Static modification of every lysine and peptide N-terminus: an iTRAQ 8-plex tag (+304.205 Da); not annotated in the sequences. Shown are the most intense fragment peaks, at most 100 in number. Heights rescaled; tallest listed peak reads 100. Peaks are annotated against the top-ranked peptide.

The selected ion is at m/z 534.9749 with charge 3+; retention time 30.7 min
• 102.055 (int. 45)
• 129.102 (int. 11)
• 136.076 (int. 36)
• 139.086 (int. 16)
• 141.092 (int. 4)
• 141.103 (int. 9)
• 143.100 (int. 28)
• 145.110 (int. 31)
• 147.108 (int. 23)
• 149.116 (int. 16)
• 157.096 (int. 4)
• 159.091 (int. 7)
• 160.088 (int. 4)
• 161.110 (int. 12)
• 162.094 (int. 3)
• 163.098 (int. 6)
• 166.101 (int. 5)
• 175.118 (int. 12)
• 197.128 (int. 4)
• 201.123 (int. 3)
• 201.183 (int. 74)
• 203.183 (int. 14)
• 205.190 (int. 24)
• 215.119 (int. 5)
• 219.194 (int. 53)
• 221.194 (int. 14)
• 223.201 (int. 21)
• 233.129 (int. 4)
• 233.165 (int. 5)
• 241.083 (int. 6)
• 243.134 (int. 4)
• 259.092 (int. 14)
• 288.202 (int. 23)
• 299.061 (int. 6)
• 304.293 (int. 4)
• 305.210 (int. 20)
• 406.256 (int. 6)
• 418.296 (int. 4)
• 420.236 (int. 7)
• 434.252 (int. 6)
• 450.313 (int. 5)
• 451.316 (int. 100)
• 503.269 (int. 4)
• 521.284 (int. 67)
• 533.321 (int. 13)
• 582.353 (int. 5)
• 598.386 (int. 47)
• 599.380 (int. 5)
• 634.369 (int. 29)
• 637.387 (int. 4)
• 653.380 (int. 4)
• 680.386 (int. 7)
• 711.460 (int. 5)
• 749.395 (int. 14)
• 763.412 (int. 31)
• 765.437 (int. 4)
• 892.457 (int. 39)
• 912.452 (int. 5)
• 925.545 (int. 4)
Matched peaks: 451.32 y1+ +K, 598.39 y2+ +F, 711.46 y3+ +L, 406.26 b1+ +T, 521.28 b2+ +D, 634.37 b3+ +I, 763.41 b4+ +E, 892.46 b5+ +E, 503.27 b2-H2O+, 102.06 E immonium, 305.21 intact tag
Best candidate: TDIEELFK
Certainty: 99%
Theoretical neutral mass: 1601.9126 Da
Precursor mass error: -6.1 ppm
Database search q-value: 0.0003
Residues whose order the peaks leave open: none

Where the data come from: This one is from Acanthochromis polyacanthus. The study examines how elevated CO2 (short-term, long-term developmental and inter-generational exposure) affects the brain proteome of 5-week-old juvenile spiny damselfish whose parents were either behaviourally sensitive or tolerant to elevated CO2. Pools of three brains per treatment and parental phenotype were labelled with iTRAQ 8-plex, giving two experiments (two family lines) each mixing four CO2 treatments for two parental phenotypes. The sample: material: whole brain; time: juvenile, 5 weeks old; extract: protein, tryptic peptides, SCX fractionated; mixed channels: control and elevated CO2 (short-term, long-term, inter-generational) for sensitive and tolerant parental phenotypes. Digestion: trypsin. Instrument = Q Exactive HF.